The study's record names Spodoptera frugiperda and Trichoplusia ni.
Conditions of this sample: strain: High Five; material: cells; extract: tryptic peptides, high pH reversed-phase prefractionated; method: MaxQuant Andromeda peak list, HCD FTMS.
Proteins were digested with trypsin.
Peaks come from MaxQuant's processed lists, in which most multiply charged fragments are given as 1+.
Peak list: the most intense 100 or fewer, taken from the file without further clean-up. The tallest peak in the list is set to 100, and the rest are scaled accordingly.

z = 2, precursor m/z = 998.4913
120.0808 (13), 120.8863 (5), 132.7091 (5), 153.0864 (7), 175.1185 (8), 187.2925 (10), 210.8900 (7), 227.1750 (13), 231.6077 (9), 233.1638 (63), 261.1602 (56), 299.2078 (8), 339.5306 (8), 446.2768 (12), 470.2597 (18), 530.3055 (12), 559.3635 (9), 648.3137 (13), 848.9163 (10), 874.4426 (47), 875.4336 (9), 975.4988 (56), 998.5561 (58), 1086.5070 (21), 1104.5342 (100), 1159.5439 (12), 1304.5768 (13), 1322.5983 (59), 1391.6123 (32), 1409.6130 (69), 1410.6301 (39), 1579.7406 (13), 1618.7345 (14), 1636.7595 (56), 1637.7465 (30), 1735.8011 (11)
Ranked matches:
1) LFVGGLSW[+31.9898]ETSQENLQR [0.90]
Modifications: dioxidation on W8
Formula: C87H134N24O30
Theoretical neutral mass: 1994.9698 Da
Explained intensity: 70%
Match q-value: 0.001
Measured neutral mass: 1994.968 Da
Peak identities:
- 120.0808: imm. F
- 175.1185: y1
- 233.1638: a2
- 261.1602: b2
- 530.3055: y4
- 874.4426: y7
- 975.4988: y8
- 1086.5070: y9-H2O
- 1104.5342: y9
- 1304.5768: y10-H2O
- 1322.5983: y10
- 1391.6123: y11-H2O
- 1409.6130: y11
- 1579.7406: y13
- 1618.7345: y14-H2O
- 1636.7595: y14
- 1735.8011: y15